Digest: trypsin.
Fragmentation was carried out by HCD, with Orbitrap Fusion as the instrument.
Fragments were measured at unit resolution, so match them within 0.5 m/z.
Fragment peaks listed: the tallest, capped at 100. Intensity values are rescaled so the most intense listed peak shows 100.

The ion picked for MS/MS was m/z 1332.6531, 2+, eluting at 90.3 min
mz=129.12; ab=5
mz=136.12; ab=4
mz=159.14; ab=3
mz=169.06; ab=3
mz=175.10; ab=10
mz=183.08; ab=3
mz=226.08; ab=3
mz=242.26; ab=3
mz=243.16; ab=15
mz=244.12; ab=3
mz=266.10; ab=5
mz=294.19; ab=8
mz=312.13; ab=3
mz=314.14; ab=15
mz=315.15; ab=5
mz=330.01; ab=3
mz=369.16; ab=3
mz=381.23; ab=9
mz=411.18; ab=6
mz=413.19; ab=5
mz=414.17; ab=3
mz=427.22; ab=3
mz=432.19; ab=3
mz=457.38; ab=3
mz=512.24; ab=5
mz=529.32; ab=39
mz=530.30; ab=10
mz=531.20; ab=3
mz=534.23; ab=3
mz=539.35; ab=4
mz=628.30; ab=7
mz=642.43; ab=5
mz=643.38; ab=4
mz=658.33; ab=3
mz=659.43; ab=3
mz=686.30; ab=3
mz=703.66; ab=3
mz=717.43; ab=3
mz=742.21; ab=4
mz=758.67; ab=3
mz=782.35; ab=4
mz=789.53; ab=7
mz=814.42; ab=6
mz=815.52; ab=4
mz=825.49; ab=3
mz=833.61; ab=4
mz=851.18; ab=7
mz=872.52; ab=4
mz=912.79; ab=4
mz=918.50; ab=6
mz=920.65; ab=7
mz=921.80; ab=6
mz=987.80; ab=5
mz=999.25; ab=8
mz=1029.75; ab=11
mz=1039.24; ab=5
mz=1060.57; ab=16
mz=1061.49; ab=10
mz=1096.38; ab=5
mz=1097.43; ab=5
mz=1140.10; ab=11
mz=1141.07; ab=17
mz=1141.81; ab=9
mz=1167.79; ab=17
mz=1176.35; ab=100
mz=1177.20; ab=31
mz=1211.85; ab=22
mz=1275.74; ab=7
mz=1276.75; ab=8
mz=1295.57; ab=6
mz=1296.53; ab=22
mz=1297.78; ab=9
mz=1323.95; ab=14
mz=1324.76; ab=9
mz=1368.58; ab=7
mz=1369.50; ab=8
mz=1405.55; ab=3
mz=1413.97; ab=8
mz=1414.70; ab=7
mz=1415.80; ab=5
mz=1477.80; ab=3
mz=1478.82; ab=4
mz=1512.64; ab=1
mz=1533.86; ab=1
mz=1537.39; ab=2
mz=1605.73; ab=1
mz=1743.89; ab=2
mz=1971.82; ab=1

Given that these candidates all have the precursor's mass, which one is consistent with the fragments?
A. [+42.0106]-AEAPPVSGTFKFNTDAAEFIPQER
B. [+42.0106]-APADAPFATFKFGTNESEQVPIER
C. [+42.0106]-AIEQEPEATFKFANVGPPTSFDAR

A, that is, [+42.0106]-AEAPPVSGTFKFNTDAAEFIPQER. How many b and y ions match? 18 for A, 3 for B and 3 for C.

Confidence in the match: 0.99
Fragment annotation:
1176.35: y21^2
529.32: y4
1211.85: y22^2
1060.57: y9
243.16: b2
314.14: b3
1323.95: p-H2O^2
1029.75: y18^2
530.30: y4 iso1
175.10: y1
1061.49: y9 iso1
1276.75: y11
789.53: y6
411.18: b4
918.50: y7
642.43: y5
512.24: y4-NH3
833.61: y14^2
226.08: b2-NH3
432.19: y3